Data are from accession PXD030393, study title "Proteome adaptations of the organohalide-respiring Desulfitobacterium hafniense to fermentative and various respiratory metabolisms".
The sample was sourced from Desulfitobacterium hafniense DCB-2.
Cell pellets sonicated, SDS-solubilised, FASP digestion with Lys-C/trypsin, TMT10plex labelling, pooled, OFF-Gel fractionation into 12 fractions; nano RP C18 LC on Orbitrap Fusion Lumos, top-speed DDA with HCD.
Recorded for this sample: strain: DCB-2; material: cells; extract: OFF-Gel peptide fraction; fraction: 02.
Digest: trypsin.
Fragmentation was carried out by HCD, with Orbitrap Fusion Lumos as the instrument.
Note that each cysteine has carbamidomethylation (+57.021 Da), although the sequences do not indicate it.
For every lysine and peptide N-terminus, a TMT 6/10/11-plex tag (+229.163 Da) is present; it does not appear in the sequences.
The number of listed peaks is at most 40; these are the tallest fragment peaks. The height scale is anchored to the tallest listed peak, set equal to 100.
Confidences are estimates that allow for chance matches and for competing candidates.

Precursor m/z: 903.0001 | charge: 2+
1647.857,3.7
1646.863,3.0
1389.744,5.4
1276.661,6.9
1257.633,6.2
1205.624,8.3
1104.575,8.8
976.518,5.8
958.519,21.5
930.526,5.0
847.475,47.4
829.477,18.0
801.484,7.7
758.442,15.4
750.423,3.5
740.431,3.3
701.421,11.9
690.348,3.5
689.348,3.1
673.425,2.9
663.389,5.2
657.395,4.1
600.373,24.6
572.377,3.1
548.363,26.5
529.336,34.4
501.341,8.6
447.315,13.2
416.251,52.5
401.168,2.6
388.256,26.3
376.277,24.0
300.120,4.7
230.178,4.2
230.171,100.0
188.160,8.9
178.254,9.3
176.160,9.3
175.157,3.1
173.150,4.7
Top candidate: WLATGAQ(+0.98)PSDTAK (99%)
Modified residues: deamidation on Q7; Elemental formula: C75[13C]8H131N17[15N]2O25; Calculated monoisotopic mass: 1803.9773 Da; Error: +4.6 ppm; Backbone bonds with an ion: 12 of 12; Species: Desulfitobacterium hafniense; Order not shown by the fragments: none
Annotation:
230.171 → cleaved tag
300.120 → int. PSD
376.277 → y1+
388.256 → a1+
401.168 → int. PSDT
416.251 → b1+
447.315 → y2+
501.341 → a2+
529.336 → b2+
548.363 → y3+
572.377 → a3+
600.373 → b3+
663.389 → y4+
673.425 → a4+
701.421 → b4+
740.431 → b5-H2O+
750.423 → y5+
758.442 → b5+
801.484 → a6+
829.477 → b6+
847.475 → y6+
930.526 → a7+
958.519 → b7+
976.518 → y7+
1104.575 → y9+
1205.624 → y10+
1257.633 → b10+
1276.661 → y11+
1389.744 → y12+